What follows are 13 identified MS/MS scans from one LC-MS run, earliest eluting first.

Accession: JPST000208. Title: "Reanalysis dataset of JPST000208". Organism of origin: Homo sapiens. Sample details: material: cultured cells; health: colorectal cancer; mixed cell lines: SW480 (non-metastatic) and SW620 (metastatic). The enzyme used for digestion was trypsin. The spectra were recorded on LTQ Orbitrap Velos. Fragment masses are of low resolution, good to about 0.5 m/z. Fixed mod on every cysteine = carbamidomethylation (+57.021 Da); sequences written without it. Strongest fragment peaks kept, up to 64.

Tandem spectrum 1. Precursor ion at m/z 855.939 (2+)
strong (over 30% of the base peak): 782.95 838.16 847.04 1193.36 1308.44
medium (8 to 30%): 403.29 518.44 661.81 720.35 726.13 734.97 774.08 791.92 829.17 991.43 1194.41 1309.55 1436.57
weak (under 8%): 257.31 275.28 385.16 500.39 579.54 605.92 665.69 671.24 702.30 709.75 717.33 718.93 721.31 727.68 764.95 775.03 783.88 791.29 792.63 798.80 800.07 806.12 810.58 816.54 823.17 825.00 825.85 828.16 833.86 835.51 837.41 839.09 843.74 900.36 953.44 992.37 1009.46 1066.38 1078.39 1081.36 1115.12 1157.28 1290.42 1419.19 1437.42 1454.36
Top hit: LELYSNRDSDDKKK, 0.99
Molecular formula: C72H119N21O27
Fragment ions:
y2	275.28
y3	403.29
y4	518.44
y7	835.51
y12^2	734.97
b9	1078.39
b10	1193.36
b11	1308.44
b12	1436.57
b13^2	782.95
y3-18	385.16
b11-18	1290.42
b13-18^2	774.08
y6 or b6	720.35
y8 or b8	991.43
prec-18^2	847.04
b10 iso1	1194.41
b11 iso1	1309.55
b12 iso1	1437.42

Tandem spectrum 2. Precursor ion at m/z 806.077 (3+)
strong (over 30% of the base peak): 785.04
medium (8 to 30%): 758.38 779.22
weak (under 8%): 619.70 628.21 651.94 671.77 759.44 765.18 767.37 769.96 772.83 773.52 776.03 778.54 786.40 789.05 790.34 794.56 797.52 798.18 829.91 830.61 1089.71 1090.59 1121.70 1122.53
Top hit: M[Oxidation]QEEVVRREEAAVDAQQQKR, 0.90
Molecular formula: C97H166N34O36S
Fragment ions:
y6	758.38
y13^2	765.18
b14^2	829.91
b19^2	1121.70
y6 iso1	759.44

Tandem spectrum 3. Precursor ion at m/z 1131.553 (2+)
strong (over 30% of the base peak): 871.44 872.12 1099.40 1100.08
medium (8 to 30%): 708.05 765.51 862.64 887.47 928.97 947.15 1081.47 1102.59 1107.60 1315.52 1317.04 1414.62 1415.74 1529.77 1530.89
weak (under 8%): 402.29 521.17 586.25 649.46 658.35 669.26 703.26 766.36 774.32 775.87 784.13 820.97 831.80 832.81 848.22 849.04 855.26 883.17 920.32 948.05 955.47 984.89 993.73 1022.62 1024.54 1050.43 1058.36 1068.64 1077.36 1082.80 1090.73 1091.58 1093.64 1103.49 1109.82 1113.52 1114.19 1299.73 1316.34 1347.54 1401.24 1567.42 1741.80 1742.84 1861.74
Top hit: M[Oxidation]EEDPDDVPHGHITSLAVKR, 0.99
Molecular formula: C95H152N28O34S
Fragment ions:
y3	402.29
y5	586.25
y7	774.32
y8	887.47
y9	1024.54
y10	1081.47
y12	1315.52
y12^2	658.35
y13	1414.62
y13^2	708.05
y14	1529.77
y14^2	765.51
y16	1741.80
y16^2	871.44
y17^2	928.97
b4	521.17
b7	848.22
b8	947.15
y16-18^2	862.64
b7 iso1	849.04
b8 iso1	948.05
y12 iso1	1316.34
y13 iso1	1415.74
y14 iso1	1530.89
y16 iso1	1742.84

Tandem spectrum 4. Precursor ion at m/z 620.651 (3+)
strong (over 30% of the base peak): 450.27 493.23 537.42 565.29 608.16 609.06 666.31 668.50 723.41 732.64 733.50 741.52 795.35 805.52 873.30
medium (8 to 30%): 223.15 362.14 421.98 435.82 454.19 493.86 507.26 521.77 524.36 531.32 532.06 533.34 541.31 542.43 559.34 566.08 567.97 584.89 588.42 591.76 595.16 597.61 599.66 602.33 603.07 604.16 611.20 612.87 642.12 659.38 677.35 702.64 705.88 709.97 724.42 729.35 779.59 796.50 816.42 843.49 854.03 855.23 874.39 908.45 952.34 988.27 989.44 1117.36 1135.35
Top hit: SYKQEMGKLETDFKR, 0.99
Molecular formula: C81H130N22O26S
Fragment ions:
y3	450.27
y4	565.29
y5	666.31
y6	795.35
y7	908.45
y10^2	612.87
y11^2	677.35
y12^2	741.52
y13^2	805.52
y13^3	537.42
b4	507.26
b8	952.34
b9^2	533.34
b12^2	705.88
b13^2	779.59
b14^2	843.49
b3-17	362.14
b9-18^2	524.36
a2	223.15
y6 iso1	796.50

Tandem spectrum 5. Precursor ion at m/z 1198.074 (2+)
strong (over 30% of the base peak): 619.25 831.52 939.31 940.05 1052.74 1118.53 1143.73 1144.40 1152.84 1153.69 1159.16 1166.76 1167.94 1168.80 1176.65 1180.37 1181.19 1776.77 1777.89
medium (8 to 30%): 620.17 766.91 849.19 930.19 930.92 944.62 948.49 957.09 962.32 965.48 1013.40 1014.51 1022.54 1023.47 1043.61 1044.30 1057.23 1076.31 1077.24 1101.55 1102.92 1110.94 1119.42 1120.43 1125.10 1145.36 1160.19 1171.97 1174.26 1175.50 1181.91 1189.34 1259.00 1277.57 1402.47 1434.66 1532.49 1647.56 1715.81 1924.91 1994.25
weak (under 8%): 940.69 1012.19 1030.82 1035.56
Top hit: YKPESEELTAERITEFCHR, 0.99
Molecular formula: C103H159N29O35S
Fragment ions:
y4	619.25
y6	849.19
y7	962.32
y8	1118.53
y12^2	766.91
y13^2	831.52
y15^2	939.31
y17^2	1052.74
b11	1277.57
b14	1647.56
b15	1776.77
y8-17	1101.55
y17-18^2	1043.61
a8	948.49
prec-18^2	1189.34
y4 iso1	620.17
y8 iso1	1119.42
b15 iso1	1777.89

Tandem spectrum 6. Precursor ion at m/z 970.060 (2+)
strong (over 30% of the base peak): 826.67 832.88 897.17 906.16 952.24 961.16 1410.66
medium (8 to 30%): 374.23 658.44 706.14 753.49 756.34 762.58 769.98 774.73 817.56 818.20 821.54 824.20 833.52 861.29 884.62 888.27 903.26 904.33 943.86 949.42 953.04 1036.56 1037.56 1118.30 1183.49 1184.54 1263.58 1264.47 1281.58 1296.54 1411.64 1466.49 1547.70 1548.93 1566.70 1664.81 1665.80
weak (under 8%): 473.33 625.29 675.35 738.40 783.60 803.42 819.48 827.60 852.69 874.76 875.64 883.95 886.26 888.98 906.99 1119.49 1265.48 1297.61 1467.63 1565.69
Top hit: ATDLKNLFSKYGKVVGAK, 0.99
Molecular formula: C89H147N23O25
Fragment ions:
y4	374.23
y5	473.33
y7	658.44
y8	821.54
y9	949.42
y10	1036.56
y11	1183.49
y12	1296.54
y13	1410.66
y13^2	706.14
y14^2	769.98
y15^2	826.67
y16^2	883.95
b7	756.34
b8	903.26
b10	1118.30
b11	1281.58
b13	1466.49
b14	1565.69
b14^2	783.60
b15	1664.81
b15^2	832.88
b17^2	897.17
y8-18	803.42
y15-18^2	817.56
b6-18	625.29
b7-18	738.40
b8-17	886.26
b11-18	1263.58
b11-17	1264.47
b14-18	1547.70
prec-18^2	961.16
y10 iso1	1037.56
b10 iso1	1119.49
y11 iso1	1184.54
b11-17 iso1	1265.48
y12 iso1	1297.61
y13 iso1	1411.64
b13 iso1	1467.63
b15 iso1	1665.80

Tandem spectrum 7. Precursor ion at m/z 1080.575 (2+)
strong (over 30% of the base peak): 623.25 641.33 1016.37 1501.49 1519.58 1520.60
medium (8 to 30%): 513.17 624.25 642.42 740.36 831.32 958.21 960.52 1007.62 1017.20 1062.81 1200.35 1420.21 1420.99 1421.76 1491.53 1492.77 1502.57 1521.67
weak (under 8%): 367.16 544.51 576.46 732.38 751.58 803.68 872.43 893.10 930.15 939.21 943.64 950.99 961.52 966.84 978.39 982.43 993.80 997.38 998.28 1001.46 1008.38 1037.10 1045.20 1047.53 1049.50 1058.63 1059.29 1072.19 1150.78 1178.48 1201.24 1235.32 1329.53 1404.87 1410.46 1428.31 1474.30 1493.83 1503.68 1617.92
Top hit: FLREWVESMGGKVPPATQK, 0.99
Molecular formula: C98H154N26O27S
Fragment ions:
y6	641.33
y7	740.36
y10	982.43
y12	1200.35
y13	1329.53
y16^2	872.43
b5	732.38
b6	831.32
b7	960.52
b8	1047.53
b9	1178.48
b10	1235.32
b13	1519.58
y6-18	623.25
b13-18	1501.49
y6 iso1	642.42
b7 iso1	961.52
y12 iso1	1201.24
b13-18 iso1	1502.57
b13 iso1	1520.60

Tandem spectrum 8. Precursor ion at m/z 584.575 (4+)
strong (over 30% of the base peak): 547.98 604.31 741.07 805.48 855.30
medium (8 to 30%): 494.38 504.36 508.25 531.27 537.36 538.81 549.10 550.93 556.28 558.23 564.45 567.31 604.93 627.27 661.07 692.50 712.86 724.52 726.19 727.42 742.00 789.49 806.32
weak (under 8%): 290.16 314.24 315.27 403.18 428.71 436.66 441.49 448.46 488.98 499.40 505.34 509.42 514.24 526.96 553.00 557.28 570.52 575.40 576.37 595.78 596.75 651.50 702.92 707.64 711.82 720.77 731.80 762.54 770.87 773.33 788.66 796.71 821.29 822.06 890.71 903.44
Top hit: AKINEAVECLLSLKAQYKEK, 0.99
Molecular formula: C103H175N27O32S
Fragment ions:
y4	567.31
y8^2	504.36
y10^2	604.31
y11^2	661.07
y12^2	741.07
y12^3	494.38
y13^2	805.48
y13^3	537.36
b5	556.28
b6	627.27
b7	726.19
b9^2	508.25
y9^2 or b15^3	547.98
b8 or y14^2	855.30
b5 iso1	557.28

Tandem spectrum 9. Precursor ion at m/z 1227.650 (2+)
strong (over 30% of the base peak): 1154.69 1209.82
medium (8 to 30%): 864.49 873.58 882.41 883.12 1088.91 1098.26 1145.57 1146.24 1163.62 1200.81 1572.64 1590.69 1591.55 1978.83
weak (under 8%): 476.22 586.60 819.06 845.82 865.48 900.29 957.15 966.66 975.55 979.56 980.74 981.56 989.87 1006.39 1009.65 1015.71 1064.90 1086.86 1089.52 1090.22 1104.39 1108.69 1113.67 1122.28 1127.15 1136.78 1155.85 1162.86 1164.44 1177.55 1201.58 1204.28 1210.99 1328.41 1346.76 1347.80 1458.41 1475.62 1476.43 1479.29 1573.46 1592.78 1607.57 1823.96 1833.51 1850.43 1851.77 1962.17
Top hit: EFVISDRKELEEDFIKSELK, 0.99
Molecular formula: C110H176N26O37
Fragment ions:
y4	476.22
y7	864.49
y8	979.56
y9	1108.69
y14^2	882.41
b8	975.55
b9	1104.39
b11	1346.76
b12	1475.62
b13	1590.69
b16	1978.83
b18^2	1098.26
b19^2	1154.69
y14-18^2	873.58
b13-18	1572.64
b19-18^2	1145.57
y7 iso1	865.48
y8 iso1	980.74
b11 iso1	1347.80
b12 iso1	1476.43
b13-18 iso1	1573.46
b13 iso1	1591.55

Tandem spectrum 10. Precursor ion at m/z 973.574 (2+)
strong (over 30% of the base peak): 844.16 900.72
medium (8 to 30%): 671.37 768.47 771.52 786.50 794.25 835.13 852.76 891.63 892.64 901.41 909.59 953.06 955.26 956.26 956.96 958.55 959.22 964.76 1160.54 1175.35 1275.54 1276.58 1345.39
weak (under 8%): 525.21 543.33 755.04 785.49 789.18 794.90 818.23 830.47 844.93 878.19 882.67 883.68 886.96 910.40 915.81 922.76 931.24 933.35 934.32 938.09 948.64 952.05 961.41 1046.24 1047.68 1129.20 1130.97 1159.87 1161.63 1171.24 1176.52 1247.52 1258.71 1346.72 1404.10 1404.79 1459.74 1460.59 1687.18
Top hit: KIATEKDFLEAVNKVIK, 0.99
Molecular formula: C89H152N22O26
Fragment ions:
y7	771.52
y10	1160.54
y11	1275.54
y15^2	852.76
y16^2	909.59
b5	543.33
b6	671.37
b7	786.50
b8	933.35
b10	1175.35
b13	1459.74
b14^2	794.25
y11-17	1258.71
b5-18	525.21
b7-18	768.47
b15^2 or y15-18^2	844.16
y8 or b16^2	900.72
prec-18^2	964.76
y10 iso1	1161.63
b10 iso1	1176.52
y11 iso1	1276.58
b13 iso1	1460.59

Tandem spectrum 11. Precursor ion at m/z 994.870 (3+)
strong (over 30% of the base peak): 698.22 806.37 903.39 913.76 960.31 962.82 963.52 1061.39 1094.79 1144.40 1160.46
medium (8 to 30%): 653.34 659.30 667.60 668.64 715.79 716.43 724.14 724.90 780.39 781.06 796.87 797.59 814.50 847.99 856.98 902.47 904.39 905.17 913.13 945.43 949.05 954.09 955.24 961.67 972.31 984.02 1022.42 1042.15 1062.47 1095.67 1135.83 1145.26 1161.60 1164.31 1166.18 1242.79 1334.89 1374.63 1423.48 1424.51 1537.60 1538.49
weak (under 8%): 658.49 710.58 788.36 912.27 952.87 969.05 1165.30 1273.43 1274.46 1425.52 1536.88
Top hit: SATLRDAVPATLHLLPCEVAVDGPAPVGR, 0.90
Molecular formula: C130H216N38O40S
Fragment ions:
y7	653.34
y14	1423.48
b24^2	1242.79
b7-17	698.22
y19^3 or b13^2	667.60
b15^2 or y23^3	780.39

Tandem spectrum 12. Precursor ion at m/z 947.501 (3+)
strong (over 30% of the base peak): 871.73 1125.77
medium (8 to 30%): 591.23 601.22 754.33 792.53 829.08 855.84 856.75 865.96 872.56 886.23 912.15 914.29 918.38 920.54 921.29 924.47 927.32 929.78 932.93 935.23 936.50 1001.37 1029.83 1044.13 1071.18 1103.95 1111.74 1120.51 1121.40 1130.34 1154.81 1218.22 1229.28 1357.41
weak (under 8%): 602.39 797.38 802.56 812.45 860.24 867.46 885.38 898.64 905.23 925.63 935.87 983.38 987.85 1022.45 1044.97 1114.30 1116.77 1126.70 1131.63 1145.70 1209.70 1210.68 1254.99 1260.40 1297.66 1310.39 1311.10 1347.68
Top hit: IDRTDAISEEKLREIFGLYGQTTGK, 0.99
Molecular formula: C124H202N34O42
Fragment ions:
y6	591.23
y7	754.33
y8	867.46
y9	924.47
y15^2	855.84
y16^2	920.54
y20^2	1120.51
y23^3	871.73
b5	601.22
b9	1001.37
b10	1130.34
b14^2	829.08
b15^2	885.38
b18^2	1044.13
b19^2	1125.77
b21^2	1218.22
b24^2	1347.68
b9-18	983.38
b5 iso1	602.39
y9 iso1	925.63

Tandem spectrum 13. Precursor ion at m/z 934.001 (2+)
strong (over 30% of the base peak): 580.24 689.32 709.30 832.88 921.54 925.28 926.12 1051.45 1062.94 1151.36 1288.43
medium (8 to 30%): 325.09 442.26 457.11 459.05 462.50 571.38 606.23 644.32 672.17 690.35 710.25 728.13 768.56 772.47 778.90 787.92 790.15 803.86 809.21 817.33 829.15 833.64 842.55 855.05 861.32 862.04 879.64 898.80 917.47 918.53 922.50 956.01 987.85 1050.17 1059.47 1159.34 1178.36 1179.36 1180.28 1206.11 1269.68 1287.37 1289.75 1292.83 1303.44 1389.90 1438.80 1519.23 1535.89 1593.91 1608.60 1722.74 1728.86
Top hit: GKQDFLKEIVETFANK, 0.90
Molecular formula: C85H135N21O26
Fragment ions:
y5	580.24
y6	709.30
y8	921.54
y10	1178.36
y12	1438.80
b6	689.32
b7	817.33
b9	1059.47
b11^2	644.32
b13	1535.89
b6-17	672.17
b11-18	1269.68
b13^2 or y13-18^2	768.56
prec-18^2	925.28
b6 iso1	690.35
y6 iso1	710.25
y8 iso1	922.50
y10 iso1	1179.36